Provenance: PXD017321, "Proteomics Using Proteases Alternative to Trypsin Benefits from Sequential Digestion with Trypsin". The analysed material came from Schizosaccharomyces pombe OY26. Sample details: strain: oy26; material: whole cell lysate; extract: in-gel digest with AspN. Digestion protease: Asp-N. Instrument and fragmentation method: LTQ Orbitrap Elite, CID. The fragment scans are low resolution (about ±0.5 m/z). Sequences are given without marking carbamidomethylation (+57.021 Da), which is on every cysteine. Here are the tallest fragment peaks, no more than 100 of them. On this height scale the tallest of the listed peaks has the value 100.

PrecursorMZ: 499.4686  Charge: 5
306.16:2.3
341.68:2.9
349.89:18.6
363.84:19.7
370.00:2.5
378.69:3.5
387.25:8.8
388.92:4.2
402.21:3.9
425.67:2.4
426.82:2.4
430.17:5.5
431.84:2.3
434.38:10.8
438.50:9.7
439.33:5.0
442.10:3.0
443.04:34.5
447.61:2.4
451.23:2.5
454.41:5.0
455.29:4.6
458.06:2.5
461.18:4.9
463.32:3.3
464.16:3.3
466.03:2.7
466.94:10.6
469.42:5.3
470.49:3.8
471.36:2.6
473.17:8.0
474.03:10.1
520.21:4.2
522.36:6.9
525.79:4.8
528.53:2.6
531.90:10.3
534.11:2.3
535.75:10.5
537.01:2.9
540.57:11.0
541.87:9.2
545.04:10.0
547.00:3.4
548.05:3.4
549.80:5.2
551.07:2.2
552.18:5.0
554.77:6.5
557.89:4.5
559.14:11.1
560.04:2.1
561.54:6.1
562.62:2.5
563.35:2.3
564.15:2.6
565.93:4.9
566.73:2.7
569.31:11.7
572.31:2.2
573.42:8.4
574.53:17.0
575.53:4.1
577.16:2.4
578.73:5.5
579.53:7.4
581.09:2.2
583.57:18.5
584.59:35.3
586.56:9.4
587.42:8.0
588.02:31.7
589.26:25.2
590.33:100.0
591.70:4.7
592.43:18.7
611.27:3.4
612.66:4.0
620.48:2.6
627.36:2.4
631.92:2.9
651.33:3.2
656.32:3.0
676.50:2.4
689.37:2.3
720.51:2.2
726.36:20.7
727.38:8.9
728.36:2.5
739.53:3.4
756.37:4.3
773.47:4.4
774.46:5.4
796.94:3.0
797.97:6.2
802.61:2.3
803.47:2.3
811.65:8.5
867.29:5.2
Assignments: 545.04 y5+, 387.25 y7++ +PM, 590.33 y16+++, 442.10 b4+, 726.36 b6+ +FH, 363.84 b6++, 531.90 b14+++, 574.53 b15+++ +K, 727.38 b6+ 13C
Candidates:
#1 DRAVFHPALRNVSEKPMKVNGQ 99%
Modified residues: none
Formula: C108H177N35O31S
Monoisotopic mass: 2492.3070 Da
Error: -0.2 ppm
Bond coverage: 5 of 21
Protein: Glucose-6-phosphate isomerase (pgi1, P78917)
Measured neutral mass: 2492.307 Da
Residues the ladder does not order: D1-V4, F5-H6, P7-E14, P16-M17, K18-Q22